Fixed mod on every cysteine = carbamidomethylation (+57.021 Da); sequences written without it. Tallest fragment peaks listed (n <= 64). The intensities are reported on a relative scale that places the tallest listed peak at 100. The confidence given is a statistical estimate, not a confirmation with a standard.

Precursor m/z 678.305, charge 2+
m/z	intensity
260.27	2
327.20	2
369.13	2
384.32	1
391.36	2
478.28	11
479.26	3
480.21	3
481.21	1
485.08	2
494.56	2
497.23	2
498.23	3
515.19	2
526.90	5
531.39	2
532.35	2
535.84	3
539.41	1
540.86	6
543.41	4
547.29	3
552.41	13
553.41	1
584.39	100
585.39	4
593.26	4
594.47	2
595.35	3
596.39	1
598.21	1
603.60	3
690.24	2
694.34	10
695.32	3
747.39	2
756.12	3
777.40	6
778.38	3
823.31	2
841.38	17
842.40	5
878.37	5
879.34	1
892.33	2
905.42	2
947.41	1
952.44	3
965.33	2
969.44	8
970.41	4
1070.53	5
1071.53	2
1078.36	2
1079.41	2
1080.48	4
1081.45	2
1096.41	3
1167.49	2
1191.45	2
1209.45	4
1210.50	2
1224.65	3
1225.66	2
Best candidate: MGPTQM(ox)TDSMIK
How sure: high, 99%
PTMs: oxidation on M6
Theoretical neutral mass: 1354.5931 Da
Cleavages seen: 11 of 11
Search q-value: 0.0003
Order not shown by the fragments: none
What each peak is:
260.27	2	y2
327.20	2	none
369.13	2	b4-H2O
384.32	1	none
391.36	2	none
478.28	11	y4
479.26	3	y4 13C
480.21	3	none
481.21	1	none
485.08	2	none
494.56	2	none
497.23	2	b5-H2O
498.23	3	b5-NH3
515.19	2	b5
526.90	5	none
531.39	2	none
532.35	2	none
535.84	3	y9++
539.41	1	none
540.86	6	none
543.41	4	none
547.29	3	none
552.41	13	none
553.41	1	none
584.39	100	y10++
585.39	4	none
593.26	4	y5
594.47	2	none
595.35	3	none
596.39	1	none
598.21	1	none
603.60	3	none
690.24	2	none
694.34	10	y6
695.32	3	y6 13C
747.39	2	none
756.12	3	none
777.40	6	none
778.38	3	none
823.31	2	none
841.38	17	y7
842.40	5	y7 13C
878.37	5	b8
879.34	1	b8 13C
892.33	2	none
905.42	2	none
947.41	1	b9-H2O
952.44	3	y8-NH3
965.33	2	b9
969.44	8	y8
970.41	4	y8 13C
1070.53	5	y9
1071.53	2	y9 13C
1078.36	2	b10-H2O
1079.41	2	none
1080.48	4	none
1081.45	2	none
1096.41	3	b10
1167.49	2	y10
1191.45	2	none
1209.45	4	b11
1210.50	2	b11 13C
1224.65	3	y11
1225.66	2	y11 13C

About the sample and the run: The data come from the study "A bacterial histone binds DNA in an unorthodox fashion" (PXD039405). The sample: organism: Bdellovibrio bacteriovorus; material: cells; extract: sucrose gradient top fraction (soluble cytosolic proteins); method: LTQ Orbitrap Velos, CID, 120 min stepped gradient. Protease used: trypsin. The method of fragmentation was CID. The fragment scans are low resolution (about ±0.5 m/z).